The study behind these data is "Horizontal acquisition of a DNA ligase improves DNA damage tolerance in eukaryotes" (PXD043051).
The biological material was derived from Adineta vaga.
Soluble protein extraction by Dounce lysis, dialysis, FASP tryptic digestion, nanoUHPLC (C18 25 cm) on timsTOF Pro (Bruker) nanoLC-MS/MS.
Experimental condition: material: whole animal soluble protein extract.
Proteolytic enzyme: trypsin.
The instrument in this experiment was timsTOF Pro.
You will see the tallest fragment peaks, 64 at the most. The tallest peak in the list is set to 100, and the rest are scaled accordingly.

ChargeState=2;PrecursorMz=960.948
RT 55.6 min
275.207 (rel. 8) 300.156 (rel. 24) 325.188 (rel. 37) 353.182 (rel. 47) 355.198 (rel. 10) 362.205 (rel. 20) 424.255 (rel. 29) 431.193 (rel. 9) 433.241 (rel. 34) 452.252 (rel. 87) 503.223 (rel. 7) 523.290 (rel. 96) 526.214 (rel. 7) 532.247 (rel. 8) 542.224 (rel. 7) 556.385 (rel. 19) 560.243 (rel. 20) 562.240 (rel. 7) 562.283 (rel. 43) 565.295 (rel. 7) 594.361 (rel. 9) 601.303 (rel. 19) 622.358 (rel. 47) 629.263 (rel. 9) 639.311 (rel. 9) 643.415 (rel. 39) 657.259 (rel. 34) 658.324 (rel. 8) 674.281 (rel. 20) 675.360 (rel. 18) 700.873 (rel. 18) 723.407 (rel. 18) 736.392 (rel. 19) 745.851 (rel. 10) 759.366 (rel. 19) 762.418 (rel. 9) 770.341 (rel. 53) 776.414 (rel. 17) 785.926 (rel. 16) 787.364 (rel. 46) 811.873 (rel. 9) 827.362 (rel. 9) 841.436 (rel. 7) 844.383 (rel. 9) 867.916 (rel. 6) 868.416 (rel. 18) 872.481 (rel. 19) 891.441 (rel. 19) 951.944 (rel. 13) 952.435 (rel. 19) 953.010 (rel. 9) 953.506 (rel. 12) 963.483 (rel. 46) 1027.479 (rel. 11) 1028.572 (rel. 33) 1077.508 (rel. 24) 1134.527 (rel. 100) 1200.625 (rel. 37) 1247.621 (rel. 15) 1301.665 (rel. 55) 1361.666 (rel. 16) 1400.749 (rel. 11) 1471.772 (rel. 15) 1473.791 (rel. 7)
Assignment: GELMENLGDADTVE(me)AQSK [25%] or GELMENLGDAD(me)TVEAQSK [10%] or none of these [65%]
Explained peaks (first sequence): 362.205 = y3 | 433.241 = y4 | 675.360 = y6 | 776.414 = y7 | 891.441 = y8 | 1077.508 = y10 | 1134.527 = y11 | 1247.621 = y12 | 1361.666 = y13 | 745.851 = y14++ | 867.916 = y16++ | 300.156 = b3 | 431.193 = b4 | 560.243 = b5 | 674.281 = b6 | 787.364 = b7 | 844.383 = b8 | 542.224 = b5-H2O | 657.259 = b6-NH3 | 770.341 = b7-NH3 | 827.362 = b8-NH3 | 532.247 = a5 | 759.366 = a7 | 951.944 = p-H2O++ | 952.435 = p-NH3++